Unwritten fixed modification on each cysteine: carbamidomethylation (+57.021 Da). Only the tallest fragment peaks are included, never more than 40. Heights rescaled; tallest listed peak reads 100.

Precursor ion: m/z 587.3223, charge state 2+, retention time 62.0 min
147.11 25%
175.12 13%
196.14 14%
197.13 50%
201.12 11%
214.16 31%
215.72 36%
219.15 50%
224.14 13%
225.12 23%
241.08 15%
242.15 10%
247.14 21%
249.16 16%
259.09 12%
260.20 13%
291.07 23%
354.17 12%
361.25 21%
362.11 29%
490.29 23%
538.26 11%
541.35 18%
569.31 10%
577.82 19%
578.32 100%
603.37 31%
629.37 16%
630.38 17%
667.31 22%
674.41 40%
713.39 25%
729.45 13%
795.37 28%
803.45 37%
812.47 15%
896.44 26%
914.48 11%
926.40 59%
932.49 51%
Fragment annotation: 147.11 y1 +K | 260.20 y2 +L | 361.25 y3 +T | 490.29 y4 +E | 603.37 y5 +L | 674.41 y6 +A | 803.45 y7 +E | 932.49 y8 +E | 242.15 b2 +QL | 914.48 y8-H2O | 224.14 b2-H2O | 225.12 b2-NH3 | 354.17 b3-NH3 | 896.44 b8-H2O | 214.16 a2 | 578.32 precursor-H2O++ | 241.08 internal-EE-H2O | 259.09 internal-EE
Proposed peptides:
1) QLEEALETLK, 0.99
Precursor error: +1.0 ppm
Backbone bonds with an ion: 8 of 9

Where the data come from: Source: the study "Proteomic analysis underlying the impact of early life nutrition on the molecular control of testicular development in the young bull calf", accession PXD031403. The specimen is from Bos taurus. The sample: material: testes parenchyma. Protease used: trypsin. Tandem mass spectra were obtained on Q Exactive by means of HCD fragmentation.